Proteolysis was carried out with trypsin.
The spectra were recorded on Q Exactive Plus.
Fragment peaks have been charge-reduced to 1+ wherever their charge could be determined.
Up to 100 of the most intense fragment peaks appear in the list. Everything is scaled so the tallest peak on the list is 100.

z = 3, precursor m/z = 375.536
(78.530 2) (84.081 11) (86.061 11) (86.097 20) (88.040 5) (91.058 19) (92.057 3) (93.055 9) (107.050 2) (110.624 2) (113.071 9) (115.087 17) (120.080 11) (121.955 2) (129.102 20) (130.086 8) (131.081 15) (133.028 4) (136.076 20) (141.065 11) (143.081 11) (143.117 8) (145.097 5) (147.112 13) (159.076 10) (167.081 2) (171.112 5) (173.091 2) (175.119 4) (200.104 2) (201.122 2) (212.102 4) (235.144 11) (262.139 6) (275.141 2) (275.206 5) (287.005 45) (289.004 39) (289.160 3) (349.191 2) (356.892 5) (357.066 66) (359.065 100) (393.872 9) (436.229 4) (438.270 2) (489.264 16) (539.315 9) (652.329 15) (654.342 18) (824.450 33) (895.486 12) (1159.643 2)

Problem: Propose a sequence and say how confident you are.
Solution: GTAAGLDTYKK
Match confidence: near certain
Other possibilities: nothing close

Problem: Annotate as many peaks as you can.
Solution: [(147.112, "y1 +K"), (275.206, "y2 +K"), (438.270, "y3 +Y"), (539.315, "y4 +T"), (654.342, "y5 +D"), (824.450, "y7 +GL"), (895.486, "y8 +A"), (159.076, "b2 +GT"), (129.102, "y1-H2O"), (130.086, "y1-NH3"), (141.065, "b2-H2O"), (212.102, "b3-H2O"), (131.081, "a2"), (200.104, "AAG internal"), (84.081, "imm K-NH3"), (86.097, "imm L/I"), (88.040, "imm D"), (136.076, "imm Y")]

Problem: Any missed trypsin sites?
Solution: 1 missed: after K10.

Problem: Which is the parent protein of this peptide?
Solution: CubicO group peptidase, beta-lactamase class C family (SAMN05444388_11120, A0A1M5T7T5), residues 383 to 393 (not unique: other genes encoding it, 1).

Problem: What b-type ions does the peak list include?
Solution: b2.